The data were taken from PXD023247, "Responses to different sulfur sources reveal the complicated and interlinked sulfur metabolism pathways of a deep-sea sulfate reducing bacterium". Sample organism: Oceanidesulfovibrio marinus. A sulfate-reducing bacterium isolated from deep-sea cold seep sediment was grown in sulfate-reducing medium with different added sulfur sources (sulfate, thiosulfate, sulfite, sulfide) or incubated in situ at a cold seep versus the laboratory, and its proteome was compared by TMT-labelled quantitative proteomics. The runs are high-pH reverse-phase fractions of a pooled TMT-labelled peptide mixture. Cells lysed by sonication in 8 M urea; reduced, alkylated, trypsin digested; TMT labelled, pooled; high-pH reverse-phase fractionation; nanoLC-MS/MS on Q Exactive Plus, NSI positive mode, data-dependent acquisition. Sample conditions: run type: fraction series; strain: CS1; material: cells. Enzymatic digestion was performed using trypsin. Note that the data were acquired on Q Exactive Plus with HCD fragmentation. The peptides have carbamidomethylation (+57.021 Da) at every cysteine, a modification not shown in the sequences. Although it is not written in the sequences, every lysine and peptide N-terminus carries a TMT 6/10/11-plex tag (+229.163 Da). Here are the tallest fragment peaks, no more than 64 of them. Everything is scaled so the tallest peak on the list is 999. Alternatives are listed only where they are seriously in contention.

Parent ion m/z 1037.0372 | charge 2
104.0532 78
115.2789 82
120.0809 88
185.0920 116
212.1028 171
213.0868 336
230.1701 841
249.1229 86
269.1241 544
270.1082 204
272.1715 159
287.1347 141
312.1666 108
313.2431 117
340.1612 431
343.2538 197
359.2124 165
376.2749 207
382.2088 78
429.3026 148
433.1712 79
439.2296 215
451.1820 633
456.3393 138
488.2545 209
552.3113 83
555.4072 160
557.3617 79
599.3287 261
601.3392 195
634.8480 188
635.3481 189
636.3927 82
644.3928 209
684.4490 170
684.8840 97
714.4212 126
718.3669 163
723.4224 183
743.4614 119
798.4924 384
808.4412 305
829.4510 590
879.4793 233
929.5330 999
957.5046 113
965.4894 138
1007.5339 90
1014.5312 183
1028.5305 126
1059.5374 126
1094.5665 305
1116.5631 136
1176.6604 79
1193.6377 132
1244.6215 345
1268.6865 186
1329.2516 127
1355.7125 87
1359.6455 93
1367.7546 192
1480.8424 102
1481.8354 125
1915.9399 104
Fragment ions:
* 230.1701 = intact tag
* 829.4510 = b5+
* 1244.6215 = y10+
* 488.2545 = b2+
* 601.3392 = b3+
* 1014.5312 = b7+
* 359.2124 = b1+
* 718.3669 = y5+
* 272.1715 = y2+
* 1116.5631 = y9+
* 714.4212 = b4+
* 1028.5305 = parent-NH3++
* 1059.5374 = y8+
* 957.5046 = b6+
* 1359.6455 = y11+
* 120.0809 = immonium F
* 1355.7125 = b10+
First choice: EELLDQGPPFPYWPR - 0.99
Molecular formula: C96[13C]4H142N21[15N]O26 | Calculated monoisotopic mass: 2072.0570 Da | Error: +1.4 ppm | Cleavages seen: 9 of 14 | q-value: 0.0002 | Neutral mass: 2072.060 Da